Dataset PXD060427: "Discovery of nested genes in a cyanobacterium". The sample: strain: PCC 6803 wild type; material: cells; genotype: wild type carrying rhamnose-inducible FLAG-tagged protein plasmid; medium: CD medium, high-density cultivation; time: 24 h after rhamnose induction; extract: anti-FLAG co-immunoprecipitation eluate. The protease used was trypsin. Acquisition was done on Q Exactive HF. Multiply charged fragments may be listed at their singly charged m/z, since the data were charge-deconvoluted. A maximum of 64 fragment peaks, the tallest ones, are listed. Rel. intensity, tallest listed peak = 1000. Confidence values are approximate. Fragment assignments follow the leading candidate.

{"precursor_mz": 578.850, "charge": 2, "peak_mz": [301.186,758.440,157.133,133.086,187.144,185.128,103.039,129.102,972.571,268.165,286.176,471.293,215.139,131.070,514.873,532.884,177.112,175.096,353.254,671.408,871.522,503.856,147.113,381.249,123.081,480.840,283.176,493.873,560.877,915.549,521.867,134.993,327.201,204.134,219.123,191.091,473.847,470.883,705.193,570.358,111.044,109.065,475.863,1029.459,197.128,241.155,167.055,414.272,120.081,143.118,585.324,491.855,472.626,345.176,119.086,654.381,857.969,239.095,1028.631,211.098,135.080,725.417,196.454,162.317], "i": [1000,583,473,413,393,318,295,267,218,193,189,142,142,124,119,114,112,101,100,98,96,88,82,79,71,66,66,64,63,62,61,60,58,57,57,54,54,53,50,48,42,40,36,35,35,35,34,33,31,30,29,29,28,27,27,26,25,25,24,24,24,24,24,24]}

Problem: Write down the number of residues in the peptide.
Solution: Length: 12 residues.

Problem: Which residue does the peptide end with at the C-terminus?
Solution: Lysine, written K.

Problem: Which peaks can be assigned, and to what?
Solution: y1-18 (129.10); y1 (147.11); a2 (157.13); b2 (185.13); int. LT-28 (187.14); int. LT-18 (197.13); y2 (204.13); int. LT (215.14); b3-18 (268.17); y3-18 (283.18); b3 (286.18); y3 (301.19); y7-18(2+) (327.20); int. STVG (345.18); b4-18 (381.25); y4 (414.27); y5 (471.29); y6 (570.36); y7-17 (654.38); y7 (671.41); b8-18 (725.42); y8 (758.44); y9 (871.52); y10 (972.57)

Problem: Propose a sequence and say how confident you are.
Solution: ALTISTVGLPGK, very strong